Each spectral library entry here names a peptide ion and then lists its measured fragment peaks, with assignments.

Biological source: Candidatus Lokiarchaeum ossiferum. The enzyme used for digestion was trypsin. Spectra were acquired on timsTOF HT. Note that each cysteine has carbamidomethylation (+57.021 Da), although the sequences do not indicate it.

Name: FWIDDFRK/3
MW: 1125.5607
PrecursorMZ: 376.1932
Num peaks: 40
187.082 44
228.155 52
272.170 44
287.149 31
296.672 46
303.208 31 y2
306.154 39
322.184 53
334.137 31
334.157 34 b2
338.153 34
340.672 32 y5 2+
397.216 78 y6 2+
433.257 66 y3-NH3
450.282 395 y3
451.279 42
467.742 69
481.743 54 y7-NH3 2+
531.314 32
534.232 38 int DDFR
552.219 34
552.243 135
565.299 44
565.317 131 y4
566.308 61
619.315 53
627.364 41
663.313 34 y5-NH3
663.328 34
665.327 39
666.336 45
680.336 999 y5
681.325 59
692.336 143
776.383 35 y6-NH3
793.420 220 y6
794.420 252
794.437 50
805.424 99
848.433 36
Estimated probability: 99%

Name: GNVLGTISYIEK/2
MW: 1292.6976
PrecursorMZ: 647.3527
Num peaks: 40
243.144 36 a3
244.145 29
247.127 29
254.152 39
271.131 39
271.139 148 b3
319.151 33
328.151 31
339.201 34
396.216 43
479.257 30
504.239 96
522.257 39
523.260 39
552.299 108 y4
552.320 30
560.298 30
587.288 33
589.334 36
590.326 35
635.344 61
639.337 294 y5
656.384 34
720.417 35
720.433 35
734.393 35
748.415 54
752.402 62
752.417 118 y6
752.430 29
764.386 37
853.464 326 y7
853.484 33
892.478 150 y8-H2O
910.459 35
910.488 999 y8
1023.576 612 y9
1024.601 48
1122.635 33 y10
1122.650 47
Estimated probability: 99%